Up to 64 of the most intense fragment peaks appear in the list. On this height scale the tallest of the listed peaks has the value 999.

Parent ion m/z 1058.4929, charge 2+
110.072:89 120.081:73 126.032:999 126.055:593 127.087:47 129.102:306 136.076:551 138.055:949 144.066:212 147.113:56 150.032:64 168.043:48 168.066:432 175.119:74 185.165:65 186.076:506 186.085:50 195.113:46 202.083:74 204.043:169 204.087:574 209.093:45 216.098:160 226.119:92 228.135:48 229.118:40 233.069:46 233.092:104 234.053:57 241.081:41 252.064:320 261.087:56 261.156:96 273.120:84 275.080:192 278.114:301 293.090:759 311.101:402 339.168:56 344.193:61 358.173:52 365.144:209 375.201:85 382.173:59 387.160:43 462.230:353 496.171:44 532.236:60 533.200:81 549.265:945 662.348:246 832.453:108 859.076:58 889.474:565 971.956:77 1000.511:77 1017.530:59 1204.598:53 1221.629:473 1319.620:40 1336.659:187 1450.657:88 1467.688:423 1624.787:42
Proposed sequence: YNSQGVMDGFQGGLISSNNK [99%]
Error: +1.0 ppm | Backbone bonds with an ion: 14 of 19 | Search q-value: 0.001 | Species: Exaiptasia diaphana | Residues the ladder does not order: Y1-N2, Q4-V6, G9-F10, G13-L14
Labelled peaks:
* 120.081 = immonium F
* 129.102 = y1-H2O+
* 136.076 = immonium Y
* 147.113 = y1+
* 228.135 = int(GGL)
* 261.087 = b2-NH3+
* 261.156 = y2+
* 273.120 = int(SQG)
* 278.114 = b2+
* 358.173 = y3-NH3+
* 365.144 = b3+
* 375.201 = y3+
* 387.160 = int(NSQG)
* 462.230 = y4+
* 532.236 = y5-NH3+
* 533.200 = b5-NH3+
* 549.265 = y5+
* 662.348 = y6+
* 832.453 = y8+
* 889.474 = y9+
* 1000.511 = y10-NH3+
* 1017.530 = y10+
* 1204.598 = y12-NH3+
* 1221.629 = y12+
* 1319.620 = y13-NH3+
* 1336.659 = y13+
* 1450.657 = y14-NH3+
* 1467.688 = y14+

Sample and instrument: The material is from Exaiptasia diaphana. Urea lysis, FASP trypsin/Lys-C digestion, high pH reversed-phase fractionation, TiO2 phosphopeptide enrichment, nanoLC on C18 with Q Exactive HF (DDA) or Orbitrap Fusion Lumos (DIA). Sample conditions: material: whole anemones; extract: TiO2 phosphopeptide enrichment after high pH fractionation. The peptides come from proteins digested with trypsin. Fragment m/z values are singly charged equivalents where a charge could be assigned, and as recorded otherwise.